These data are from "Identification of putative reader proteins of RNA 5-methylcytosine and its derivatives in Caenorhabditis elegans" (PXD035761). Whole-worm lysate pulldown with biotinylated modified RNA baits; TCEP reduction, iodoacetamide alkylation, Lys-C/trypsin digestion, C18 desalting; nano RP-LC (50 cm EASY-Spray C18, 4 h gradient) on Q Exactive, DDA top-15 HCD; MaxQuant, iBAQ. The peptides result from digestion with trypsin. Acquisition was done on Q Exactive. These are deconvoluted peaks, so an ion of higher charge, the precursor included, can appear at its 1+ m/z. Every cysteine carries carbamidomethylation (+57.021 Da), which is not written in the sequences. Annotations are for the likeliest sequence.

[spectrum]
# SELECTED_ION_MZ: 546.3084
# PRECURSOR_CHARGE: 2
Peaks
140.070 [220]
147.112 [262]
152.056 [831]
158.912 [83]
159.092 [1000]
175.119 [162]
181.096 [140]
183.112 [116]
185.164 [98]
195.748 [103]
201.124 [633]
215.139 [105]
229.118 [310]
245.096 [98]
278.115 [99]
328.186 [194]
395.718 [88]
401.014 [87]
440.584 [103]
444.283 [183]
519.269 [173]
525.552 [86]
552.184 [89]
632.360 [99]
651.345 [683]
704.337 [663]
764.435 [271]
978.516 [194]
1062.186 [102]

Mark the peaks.
y1 (147.112) | a2 (201.124) | b2 (229.118) | b3 (328.186) | y5 (651.345) | y6 (764.435) | y8 (978.516)

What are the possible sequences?
IDVLYNNIK [0.99]

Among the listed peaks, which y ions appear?
y1, y5, y6 and y8.

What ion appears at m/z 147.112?
m/z 147.112: y1, the last residue (K), charge 1+.